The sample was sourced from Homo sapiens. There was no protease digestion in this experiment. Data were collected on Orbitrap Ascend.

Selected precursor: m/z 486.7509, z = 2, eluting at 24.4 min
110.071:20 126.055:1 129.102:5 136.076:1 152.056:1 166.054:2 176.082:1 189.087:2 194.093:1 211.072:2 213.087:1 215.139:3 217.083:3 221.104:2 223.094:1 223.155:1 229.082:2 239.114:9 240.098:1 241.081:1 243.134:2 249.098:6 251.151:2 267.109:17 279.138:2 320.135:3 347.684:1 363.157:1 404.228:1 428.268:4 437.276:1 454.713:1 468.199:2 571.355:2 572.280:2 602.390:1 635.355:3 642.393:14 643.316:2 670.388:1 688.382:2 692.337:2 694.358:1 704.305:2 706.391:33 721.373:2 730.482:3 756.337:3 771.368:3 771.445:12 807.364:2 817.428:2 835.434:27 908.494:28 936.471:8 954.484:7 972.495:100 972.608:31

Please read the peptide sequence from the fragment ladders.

A precursor at m/z 486.7509 with charge 2+ means a neutral mass of 971.487 Da.

In the y series, reading runs from the C-terminus and begins at water plus a proton (19.018):
y1 166.054: +147.036 = M(+15.99)
y2 279.138: +113.084 = L/I
y? 635.355: +356.217 = a stretch of undetermined residues
y? 706.391: +71.036 = A
y? 835.434: +129.043 = E
Difference between MH+ and the last y ion: 137.06 = H

From a start of one proton (1.007), the b ions read from the N-terminal end:
b2 267.109: +266.102 = tentatively E + H, order unknown
b? 694.358: +427.249 = a stretch of undetermined residues
Spacing between the final b ion and MH+ minus water: 260.13 = tentatively L/I + M(+15.99), or P + Y, order unknown

That gives HEA<gap 356.217>LM[Oxidation]; these steps do not settle the rest. Mass does not tell L from I, so L stands for either.

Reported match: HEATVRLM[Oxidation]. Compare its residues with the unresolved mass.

- TVR: calculated 356.217, observed 356.217
The peptide's calculated mass is 971.486 Da.

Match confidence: near certain, 99%
Annotated peaks: 110.071 is imm(H), 166.054 is y_1, 215.139 is y_2-CH4SO, 239.114 is a_2, 249.098 is b_2-H2O, 267.109 is b_2, 279.138 is y_2, 320.135 is b_3-H2O, 347.684 is b_6²⁺, 404.228 is b_7²⁺, 571.355 is y_5-CH4SO, 635.355 is y_5, 642.393 is y_6-CH4SO, 688.382 is y_6-H2O, 694.358 is b_6, 706.391 is y_6, 817.428 is y_7-H2O, 835.434 is y_7, 972.495 is parent